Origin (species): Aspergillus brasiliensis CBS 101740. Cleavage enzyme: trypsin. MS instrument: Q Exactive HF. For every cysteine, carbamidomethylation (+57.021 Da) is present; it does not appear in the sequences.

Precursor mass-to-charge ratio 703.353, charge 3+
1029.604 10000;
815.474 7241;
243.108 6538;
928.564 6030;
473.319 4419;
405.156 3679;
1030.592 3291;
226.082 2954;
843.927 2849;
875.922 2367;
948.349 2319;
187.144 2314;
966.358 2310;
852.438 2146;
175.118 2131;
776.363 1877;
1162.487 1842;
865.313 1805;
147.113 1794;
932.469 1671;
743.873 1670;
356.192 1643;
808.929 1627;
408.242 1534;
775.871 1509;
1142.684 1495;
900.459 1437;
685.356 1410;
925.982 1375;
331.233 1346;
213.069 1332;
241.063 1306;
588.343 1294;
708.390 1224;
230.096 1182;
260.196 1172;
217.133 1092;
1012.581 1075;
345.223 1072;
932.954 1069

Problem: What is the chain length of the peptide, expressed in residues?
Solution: 19 residues in total.

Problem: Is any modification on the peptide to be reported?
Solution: No modifications to list.

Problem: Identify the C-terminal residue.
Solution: Arginine, written R.

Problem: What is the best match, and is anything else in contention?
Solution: CPFSSNGDTITLLNDKGLR (98%)

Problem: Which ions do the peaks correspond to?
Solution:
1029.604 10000 y9+;
815.474 7241 y7+;
243.108 6538 ?;
928.564 6030 y8+;
473.319 4419 y4+;
405.156 3679 b3+;
1030.592 3291 ?;
226.082 2954 ?;
843.927 2849 y16-NH3++;
875.922 2367 ?;
948.349 2319 b9-H2O+;
187.144 2314 ?;
966.358 2310 b9+;
852.438 2146 y16++;
175.118 2131 y1+;
776.363 1877 ?;
1162.487 1842 b11-H2O+;
865.313 1805 b8+;
147.113 1794 ?;
932.469 1671 ?;
743.873 1670 ?;
356.192 1643 ?;
808.929 1627 y15++;
408.242 1534 y7++;
775.871 1509 ?;
1142.684 1495 y10+;
900.459 1437 ?;
685.356 1410 y6-NH3+;
925.982 1375 y17++;
331.233 1346 ?;
213.069 1332 ?;
241.063 1306 ?;
588.343 1294 y5+;
708.390 1224 y13++;
230.096 1182 a2+;
260.196 1172 ?;
217.133 1092 ?;
1012.581 1075 y9-NH3+;
345.223 1072 y3+;
932.954 1069 ?

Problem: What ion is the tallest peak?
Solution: m/z 1029.604 is identified as y9+, representing the last 9 residues (TLLNDKGLR), charge 1+.